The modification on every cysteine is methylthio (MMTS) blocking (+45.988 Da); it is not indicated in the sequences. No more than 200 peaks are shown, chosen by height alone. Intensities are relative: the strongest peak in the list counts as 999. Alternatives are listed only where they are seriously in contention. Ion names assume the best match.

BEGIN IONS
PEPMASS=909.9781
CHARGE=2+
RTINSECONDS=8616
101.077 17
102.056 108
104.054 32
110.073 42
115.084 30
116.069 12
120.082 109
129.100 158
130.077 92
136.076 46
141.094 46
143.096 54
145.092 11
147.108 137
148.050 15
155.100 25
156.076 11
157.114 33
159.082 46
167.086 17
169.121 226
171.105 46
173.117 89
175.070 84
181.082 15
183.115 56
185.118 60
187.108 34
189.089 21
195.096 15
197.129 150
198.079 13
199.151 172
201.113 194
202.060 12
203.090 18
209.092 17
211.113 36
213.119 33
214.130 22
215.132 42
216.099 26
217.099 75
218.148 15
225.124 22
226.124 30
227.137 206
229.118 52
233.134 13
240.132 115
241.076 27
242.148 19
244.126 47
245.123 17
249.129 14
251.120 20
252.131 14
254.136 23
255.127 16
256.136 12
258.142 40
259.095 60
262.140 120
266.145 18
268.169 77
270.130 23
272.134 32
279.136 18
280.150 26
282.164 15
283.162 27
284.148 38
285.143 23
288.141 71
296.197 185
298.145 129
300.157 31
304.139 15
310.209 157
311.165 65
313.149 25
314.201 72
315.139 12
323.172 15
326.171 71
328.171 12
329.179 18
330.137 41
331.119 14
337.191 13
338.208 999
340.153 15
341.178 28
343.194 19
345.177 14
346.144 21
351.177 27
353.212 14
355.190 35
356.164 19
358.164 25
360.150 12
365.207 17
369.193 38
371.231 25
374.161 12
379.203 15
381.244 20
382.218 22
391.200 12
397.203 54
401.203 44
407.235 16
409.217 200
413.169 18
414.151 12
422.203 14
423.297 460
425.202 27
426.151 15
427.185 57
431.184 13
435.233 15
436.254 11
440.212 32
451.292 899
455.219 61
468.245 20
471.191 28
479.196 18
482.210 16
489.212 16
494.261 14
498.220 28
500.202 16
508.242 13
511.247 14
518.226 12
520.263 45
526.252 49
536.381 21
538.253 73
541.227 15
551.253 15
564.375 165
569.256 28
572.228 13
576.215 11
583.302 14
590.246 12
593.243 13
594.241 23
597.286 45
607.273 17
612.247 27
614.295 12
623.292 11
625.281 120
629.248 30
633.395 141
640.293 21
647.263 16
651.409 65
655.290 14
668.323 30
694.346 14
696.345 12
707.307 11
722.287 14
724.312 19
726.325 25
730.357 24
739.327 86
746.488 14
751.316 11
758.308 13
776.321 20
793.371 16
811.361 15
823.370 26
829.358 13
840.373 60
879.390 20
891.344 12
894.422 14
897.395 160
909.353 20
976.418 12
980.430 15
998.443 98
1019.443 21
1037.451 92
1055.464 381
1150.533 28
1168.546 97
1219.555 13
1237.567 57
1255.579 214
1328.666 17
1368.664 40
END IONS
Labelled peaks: y2 +DK = 262.140; y4 +EF = 538.253; y5 +S = 625.281; y6 +N = 739.327; y7 +T = 840.373; y8 +G = 897.395; y9 +T = 998.443; y10 +G = 1055.464; y11 +L = 1168.546; y12 +S = 1255.579; y13 +L = 1368.664; b2 +(pyro)-QL = 225.124; b3 +L = 338.208; b4 +L = 451.292; b5 +L = 564.375; b6 +S = 651.409; y2-H2O = 244.126; y3-H2O = 391.200; y5-H2O = 607.273; y8-H2O = 879.390; y9-H2O = 980.430; y10-H2O = 1037.451; y11-H2O = 1150.533; y12-H2O = 1237.567; b6-H2O = 633.395; b7-H2O = 746.488; a2 = 197.129; a3 = 310.209; a4 = 423.297; a5 = 536.381; internal TN = 216.099; internal SLG-H2O = 240.132; internal SLG = 258.142; internal GTNS = 360.150; internal LSLG = 371.231; immonium E = 102.056; immonium F = 120.082
Top hit: (pyro)-QLLLLSLGTGTNSEFDK
Probability correct: 99%
Modified residues: cyclisation to pyroglutamate on the N-terminus; Formula: C81H131N19O28; Mass error: +0.3 ppm; Share of listed intensity explained: 48%; Backbone bonds with an ion: 13 of 16; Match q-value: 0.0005

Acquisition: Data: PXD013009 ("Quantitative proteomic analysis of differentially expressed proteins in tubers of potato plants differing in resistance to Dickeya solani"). Source organism: Solanum tuberosum. Proteolysis: trypsin. The instrument used was Q Exactive.